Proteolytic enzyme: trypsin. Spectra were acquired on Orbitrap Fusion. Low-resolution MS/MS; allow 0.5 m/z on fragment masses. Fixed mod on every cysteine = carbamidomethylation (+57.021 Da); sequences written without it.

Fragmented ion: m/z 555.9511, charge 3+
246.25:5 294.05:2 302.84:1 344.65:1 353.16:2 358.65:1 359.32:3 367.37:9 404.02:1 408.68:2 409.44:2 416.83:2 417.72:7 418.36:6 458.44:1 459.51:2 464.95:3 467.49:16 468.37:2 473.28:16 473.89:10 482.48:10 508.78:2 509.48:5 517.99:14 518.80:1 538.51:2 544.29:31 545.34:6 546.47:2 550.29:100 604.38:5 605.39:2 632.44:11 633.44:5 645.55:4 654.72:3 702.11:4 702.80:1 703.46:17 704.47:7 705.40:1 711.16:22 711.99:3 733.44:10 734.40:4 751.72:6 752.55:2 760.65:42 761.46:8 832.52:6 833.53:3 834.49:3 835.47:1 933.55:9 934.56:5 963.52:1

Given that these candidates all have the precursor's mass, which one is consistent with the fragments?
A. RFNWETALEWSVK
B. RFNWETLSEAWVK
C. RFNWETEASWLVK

Candidate C, RFNWETEASWLVK.

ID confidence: 99%
Fragment ions:
ion	m/z
y2 +VK	246.25
y3 +L	359.32
y5 +SW	632.44
y6 +A	703.46
y7 +E	832.52
y7++	416.83
y8 +T	933.55
y8++	467.49
b3 +RFN	418.36
b4 +W	604.38
b5 +E	733.44
b5++	367.37
b6 +T	834.49
b6++	417.72
b7 +E	963.52
b7++	482.48
b8++ +A	517.99
b11++ +SWL	711.16
b12++ +V	760.65
b7-H2O++	473.28
b8-H2O++	508.78
parent-H2O+++	550.29
b4 M+1	605.39
y5 M+1	633.44
y6 M+1	704.47
b5 M+1	734.40
y7 M+1	833.53
b6 M+1	835.47
y8 M+1	934.56